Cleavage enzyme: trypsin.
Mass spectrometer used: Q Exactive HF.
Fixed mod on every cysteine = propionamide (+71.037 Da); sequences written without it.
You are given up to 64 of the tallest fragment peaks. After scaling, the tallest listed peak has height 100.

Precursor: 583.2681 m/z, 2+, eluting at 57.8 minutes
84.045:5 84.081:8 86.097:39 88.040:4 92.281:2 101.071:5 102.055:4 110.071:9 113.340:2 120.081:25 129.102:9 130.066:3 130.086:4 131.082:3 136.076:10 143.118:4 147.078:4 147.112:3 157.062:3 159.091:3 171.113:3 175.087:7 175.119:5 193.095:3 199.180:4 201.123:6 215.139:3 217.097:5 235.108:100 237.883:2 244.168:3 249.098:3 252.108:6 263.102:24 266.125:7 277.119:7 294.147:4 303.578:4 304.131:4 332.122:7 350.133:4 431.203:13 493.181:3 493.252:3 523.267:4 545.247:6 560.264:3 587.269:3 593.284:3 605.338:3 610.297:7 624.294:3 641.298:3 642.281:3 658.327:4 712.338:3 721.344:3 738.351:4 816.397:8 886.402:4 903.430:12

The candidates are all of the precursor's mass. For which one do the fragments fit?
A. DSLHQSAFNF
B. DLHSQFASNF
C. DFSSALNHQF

DFSSALNHQF (C).

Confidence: 99%
Peak annotations:
ion	m/z
y2	294.147
y3	431.203
y4	545.247
y5	658.327
y7	816.397
y8	903.430
b2	263.102
b3	350.133
y2-NH3	277.119
y5-NH3	641.298
y6-NH3	712.338
y8-NH3	886.402
b3-H2O	332.122
a1	88.040
a2	235.108
int NH	252.108
int HQ	266.125
int LNHQ	493.252
immonium Q-NH3	84.045
immonium L/I	86.097
immonium Q	101.071
immonium H	110.071
immonium F	120.081